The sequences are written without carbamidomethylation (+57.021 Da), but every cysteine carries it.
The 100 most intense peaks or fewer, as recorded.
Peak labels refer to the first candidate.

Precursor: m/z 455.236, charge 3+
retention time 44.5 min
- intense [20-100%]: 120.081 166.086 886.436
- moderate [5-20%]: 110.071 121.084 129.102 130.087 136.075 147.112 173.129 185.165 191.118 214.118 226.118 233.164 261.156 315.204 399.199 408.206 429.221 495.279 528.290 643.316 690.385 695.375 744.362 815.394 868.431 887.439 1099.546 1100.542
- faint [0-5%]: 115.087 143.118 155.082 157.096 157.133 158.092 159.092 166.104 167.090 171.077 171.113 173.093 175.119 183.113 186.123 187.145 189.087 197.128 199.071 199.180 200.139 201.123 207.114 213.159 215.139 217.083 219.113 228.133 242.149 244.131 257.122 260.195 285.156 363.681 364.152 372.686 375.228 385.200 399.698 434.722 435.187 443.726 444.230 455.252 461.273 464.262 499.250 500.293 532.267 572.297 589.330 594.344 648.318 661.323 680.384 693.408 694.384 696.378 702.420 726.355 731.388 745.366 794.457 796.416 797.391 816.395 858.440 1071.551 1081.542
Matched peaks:
166.086 → y1
158.092 → b3^2
429.221 → b5
528.290 → b6
643.316 → b7
744.362 → b8
372.686 → b8^2
815.394 → b9
408.206 → b9^2
886.436 → b10
443.726 → b10^2
1099.546 → b13
726.355 → b8-18
363.681 → b8-18^2
797.391 → b9-18
399.199 → b9-18^2
868.431 → b10-18
434.722 → b10-18^2
1081.542 → b13-18
500.293 → a6
858.440 → a10
1071.551 → a13
129.102 → GV-28 internal
143.118 → AV-28 internal
155.082 → TA-18 internal
157.096 → GV internal
171.113 → AV internal
173.093 → TA internal
189.087 → DT-28 internal
199.071 → DT-18 internal
214.118 → GGV internal
217.083 → DT internal
226.118 → TAA-18 internal
228.133 → AVG internal
242.149 → AAV internal
244.131 → TAA internal
285.156 → AVGG internal
120.081 → F immonium
121.084 → F immonium iso1
167.090 → y1 iso1
399.698 → b9-18^2 iso1
444.230 → b10^2 iso1
745.366 → b8 iso1
816.395 → b9 iso1
887.439 → b10 iso1
1100.542 → b13 iso1
What it could be: {"RGTGGVDTAAVGGVF": "99%"}
Formula: C58H94N18O20
Theoretical neutral mass: 1362.6892 Da
Matched intensity: 64%
Cleavage: one end was not made by the enzyme
Residues whose order the peaks leave open: R1-T3, V11-G13

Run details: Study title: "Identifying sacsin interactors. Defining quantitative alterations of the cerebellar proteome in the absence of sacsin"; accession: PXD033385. Species in the dataset: Homo sapiens and Mus musculus. Sample conditions: strain: C57BL/6; material: cerebellum; genotype: Sacs knockout; extract: whole tissue lysate (8 M urea); method: Orbitrap Exploris 480. Digested with trypsin. Fragmentation = HCD.